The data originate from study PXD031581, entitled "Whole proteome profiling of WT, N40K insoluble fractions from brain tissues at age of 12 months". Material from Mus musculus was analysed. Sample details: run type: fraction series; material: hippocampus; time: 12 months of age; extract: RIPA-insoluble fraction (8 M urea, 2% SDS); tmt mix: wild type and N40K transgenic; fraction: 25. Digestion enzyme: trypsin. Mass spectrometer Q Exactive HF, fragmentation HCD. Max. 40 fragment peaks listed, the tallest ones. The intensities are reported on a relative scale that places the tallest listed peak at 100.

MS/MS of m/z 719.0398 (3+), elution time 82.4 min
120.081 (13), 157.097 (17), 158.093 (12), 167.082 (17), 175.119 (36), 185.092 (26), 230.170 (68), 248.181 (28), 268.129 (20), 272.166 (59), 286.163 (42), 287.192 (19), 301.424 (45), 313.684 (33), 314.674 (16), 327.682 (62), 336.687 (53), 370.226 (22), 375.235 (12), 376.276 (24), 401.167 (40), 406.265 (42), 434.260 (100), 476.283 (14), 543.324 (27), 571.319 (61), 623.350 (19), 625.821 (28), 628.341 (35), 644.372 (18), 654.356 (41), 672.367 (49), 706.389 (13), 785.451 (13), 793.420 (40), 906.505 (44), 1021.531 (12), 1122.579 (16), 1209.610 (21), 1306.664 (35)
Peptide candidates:
* [+229.1629]-GFHTIPSTDISM[+15.9949]FTLSR [99%]
Formula: C93[13C]4H152N23[15N]O29S
Monoisotopic mass: 2154.0982 Da
Precursor mass error: -0.3 ppm
Matched intensity: 76%
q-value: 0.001
Protein match: Voltage-dependent calcium channel gamma-3 subunit (Cacng3, Q9JJV5)
Protein positions: 253-269
Neutral mass: 2154.098 Da
Residues the ladder does not order: P6-M12, L15-S16
Peaks accounted for:
ion	m/z
b2	434.26
cleaved tag	230.17
b4-H2O++	327.68
b3	571.32
b4++	336.69
b4	672.37
y8-CH4SO	906.51
b3++	286.16
a2	406.27
b4-H2O	654.36
internal PSTD	401.17
y7-CH4SO	793.42
y1	175.12
y12-CH4SO	1306.66
a3	543.32
internal PS	185.09
y11-CH4SO	1209.61
b1	287.19
y5	623.35
a4	644.37
internal PS-H2O	167.08
internal PS-CO	157.10
y10-CH4SO	1122.58
y4	476.28
imm(F)	120.08
y6-CH4SO	706.39
b5	785.45
y9-CH4SO	1021.53
y1-NH3	158.09
y3	375.24